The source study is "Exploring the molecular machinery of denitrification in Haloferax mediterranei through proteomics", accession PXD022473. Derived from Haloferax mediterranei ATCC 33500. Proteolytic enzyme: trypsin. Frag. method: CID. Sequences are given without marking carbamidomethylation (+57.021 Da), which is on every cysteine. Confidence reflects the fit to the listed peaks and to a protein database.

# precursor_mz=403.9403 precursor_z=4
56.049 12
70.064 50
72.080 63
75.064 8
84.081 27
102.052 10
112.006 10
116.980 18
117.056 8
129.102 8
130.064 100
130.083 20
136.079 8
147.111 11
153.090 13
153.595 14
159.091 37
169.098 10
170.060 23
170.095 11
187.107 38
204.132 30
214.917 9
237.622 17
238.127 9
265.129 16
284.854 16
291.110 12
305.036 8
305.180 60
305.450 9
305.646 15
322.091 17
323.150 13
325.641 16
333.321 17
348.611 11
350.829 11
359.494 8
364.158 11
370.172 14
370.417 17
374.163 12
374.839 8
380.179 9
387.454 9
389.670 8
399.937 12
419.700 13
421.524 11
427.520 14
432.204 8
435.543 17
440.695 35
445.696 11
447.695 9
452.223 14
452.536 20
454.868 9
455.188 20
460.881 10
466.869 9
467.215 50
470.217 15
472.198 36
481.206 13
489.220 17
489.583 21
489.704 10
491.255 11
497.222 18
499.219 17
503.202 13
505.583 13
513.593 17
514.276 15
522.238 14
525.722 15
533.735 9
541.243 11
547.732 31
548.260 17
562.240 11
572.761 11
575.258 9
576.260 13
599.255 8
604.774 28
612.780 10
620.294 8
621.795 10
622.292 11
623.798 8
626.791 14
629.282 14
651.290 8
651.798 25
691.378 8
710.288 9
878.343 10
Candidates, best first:
* VDPGTTVVWEWTGK with a calcium ion in place of two protons (+37.947 Da); the site is not settled - 75%
What each peak is:
147.111  y(1)
204.132  y(2)
305.180  y(3)
491.255  y(4)
472.198  y(7)^2
651.290  y(11)^2
470.217  b(5)
129.102  y(1)-H2O
130.083  y(1)-NH3
237.622  y(4)-NH3^2
187.107  a(2)
70.064  imm. P
72.080  imm. V
84.081  imm. K-NH3
159.091  imm. W